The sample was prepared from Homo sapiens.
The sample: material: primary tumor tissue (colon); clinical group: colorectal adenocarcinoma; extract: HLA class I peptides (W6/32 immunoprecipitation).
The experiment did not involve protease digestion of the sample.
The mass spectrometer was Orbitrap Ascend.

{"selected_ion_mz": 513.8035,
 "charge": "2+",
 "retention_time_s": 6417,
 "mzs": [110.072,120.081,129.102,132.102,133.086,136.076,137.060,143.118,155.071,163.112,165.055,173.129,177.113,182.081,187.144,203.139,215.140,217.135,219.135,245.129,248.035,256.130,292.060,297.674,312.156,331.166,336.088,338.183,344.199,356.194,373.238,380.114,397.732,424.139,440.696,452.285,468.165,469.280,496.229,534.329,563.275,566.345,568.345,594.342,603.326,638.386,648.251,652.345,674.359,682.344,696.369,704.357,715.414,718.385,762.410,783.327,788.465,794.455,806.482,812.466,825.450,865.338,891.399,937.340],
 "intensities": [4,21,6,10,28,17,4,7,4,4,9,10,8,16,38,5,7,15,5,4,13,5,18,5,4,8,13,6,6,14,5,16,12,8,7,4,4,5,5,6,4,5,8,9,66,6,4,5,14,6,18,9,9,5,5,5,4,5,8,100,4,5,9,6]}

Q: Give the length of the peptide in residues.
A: The peptide is 9 residues long.

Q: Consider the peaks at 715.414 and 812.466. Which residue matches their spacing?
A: A gap of 97.052 fits proline (P), residue mass 97.053.

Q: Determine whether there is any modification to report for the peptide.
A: No.

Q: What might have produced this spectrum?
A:
* TLPFVLHSL, probability 99%

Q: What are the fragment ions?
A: 812.466 is y7, 187.144 is a2, 120.081 is Imm-F, 356.194 is y3, 397.732 is y7-H2O++, 132.102 is y1, 594.342 is int. PFVLH, 715.414 is y6, 568.345 is y5, 215.140 is b2, 344.199 is int. PFV, 338.183 is y3-H2O, 794.455 is y7-H2O, 469.280 is y4, 219.135 is y2, 110.072 is Imm-H

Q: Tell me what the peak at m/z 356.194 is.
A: Identity of m/z 356.194: y3 - the last 3 residues (HSL), charge 1+.